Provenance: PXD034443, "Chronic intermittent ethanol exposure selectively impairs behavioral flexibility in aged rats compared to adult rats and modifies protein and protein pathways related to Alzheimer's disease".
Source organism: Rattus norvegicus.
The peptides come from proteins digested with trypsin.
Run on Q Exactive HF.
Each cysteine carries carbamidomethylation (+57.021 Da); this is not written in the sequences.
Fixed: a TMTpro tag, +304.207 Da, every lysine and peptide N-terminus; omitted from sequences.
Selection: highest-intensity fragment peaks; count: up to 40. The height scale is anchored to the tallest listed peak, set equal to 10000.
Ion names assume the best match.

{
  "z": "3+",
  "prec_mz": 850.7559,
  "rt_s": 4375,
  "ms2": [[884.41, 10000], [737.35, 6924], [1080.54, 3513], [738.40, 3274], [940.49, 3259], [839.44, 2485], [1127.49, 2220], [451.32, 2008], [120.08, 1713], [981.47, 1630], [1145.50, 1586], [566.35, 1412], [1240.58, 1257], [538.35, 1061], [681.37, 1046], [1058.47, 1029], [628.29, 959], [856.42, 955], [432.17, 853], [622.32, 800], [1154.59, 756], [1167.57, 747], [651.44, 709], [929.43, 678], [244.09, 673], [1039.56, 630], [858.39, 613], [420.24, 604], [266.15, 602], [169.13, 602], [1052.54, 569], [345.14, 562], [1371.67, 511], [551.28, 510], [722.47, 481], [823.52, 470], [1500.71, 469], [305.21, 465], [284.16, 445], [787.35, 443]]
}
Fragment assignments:
- b5, 884.41
- b4, 737.35
- b7, 1080.54
- y4, 738.40
- y6, 940.49
- y5, 839.44
- y1, 451.32
- imm(F), 120.08
- b6, 981.47
- y2, 566.35
- y3, 681.37
- PVSTQD internal, 628.29
- a5, 856.42
- STQD internal, 432.17
- b3, 622.32
- y8, 1154.59
- b8, 1167.57
- QD internal, 244.09
- y7, 1039.56
- b1, 420.24
- PVS-H2O internal, 266.15
- a7, 1052.54
- TQD internal, 345.14
- b2, 551.28
- tag ion, 305.21
- PVS internal, 284.16
Plausible peptides:
1) DMADFPVSTQDVTTGDDK (prob. 99%)
Chemical formula: C96[13C]14H174N22[15N]4O40S
Calculated mass: 2549.2452 Da
Precursor error: +0.2 ppm
Intensity explained: 80%
Backbone bonds with an ion: 16 of 17
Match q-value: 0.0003
Protein's organism: Rattus norvegicus
Measured neutral mass: 2549.246 Da
Order taken from the database: T9-Q10